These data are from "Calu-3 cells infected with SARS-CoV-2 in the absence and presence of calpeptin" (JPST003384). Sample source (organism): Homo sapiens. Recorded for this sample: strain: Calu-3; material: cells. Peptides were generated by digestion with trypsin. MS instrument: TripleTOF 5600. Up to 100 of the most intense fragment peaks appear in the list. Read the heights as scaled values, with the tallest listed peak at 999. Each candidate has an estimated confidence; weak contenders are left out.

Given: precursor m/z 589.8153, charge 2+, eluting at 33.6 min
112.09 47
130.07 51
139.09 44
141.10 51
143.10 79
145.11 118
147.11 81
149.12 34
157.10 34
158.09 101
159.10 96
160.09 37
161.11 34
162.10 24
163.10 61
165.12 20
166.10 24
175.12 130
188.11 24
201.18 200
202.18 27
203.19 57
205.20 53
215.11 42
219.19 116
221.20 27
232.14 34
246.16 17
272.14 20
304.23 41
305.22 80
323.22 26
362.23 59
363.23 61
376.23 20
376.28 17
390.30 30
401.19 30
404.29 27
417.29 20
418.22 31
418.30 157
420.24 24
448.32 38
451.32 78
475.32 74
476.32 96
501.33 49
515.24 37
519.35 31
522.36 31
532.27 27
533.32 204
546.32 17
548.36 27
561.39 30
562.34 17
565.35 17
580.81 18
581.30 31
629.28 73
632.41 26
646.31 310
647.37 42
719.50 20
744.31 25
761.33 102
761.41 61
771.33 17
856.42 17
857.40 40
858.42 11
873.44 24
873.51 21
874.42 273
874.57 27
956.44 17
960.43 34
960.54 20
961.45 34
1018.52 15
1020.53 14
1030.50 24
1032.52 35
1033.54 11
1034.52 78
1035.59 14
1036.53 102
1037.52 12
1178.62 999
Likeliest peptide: (itraq8)-LDNNWGR [confident]
PTMs: an iTRAQ 8-plex tag on the N-terminus | Mass error: +1.2 ppm | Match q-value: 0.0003 | Species: Homo sapiens | Observed mass: 1177.616 Da | Order taken from the database: none
Annotation: y1 (175.12) | y2-NH3 (215.11) | y2 (232.14) | intact tag (305.22) | a1 (390.30) | y3-NH3 (401.19) | y3 (418.22) | b1 (418.30) | y4-NH3 (515.24) | y4 (532.27) | b2 (533.32) | precursor-H2O²⁺ (580.81) | precursor-NH3²⁺ (581.30) | y5-NH3 (629.28) | y5 (646.31) | b3 (647.37) | y6-NH3 (744.31) | y6 (761.33) | b4 (761.41) | precursor (1178.62)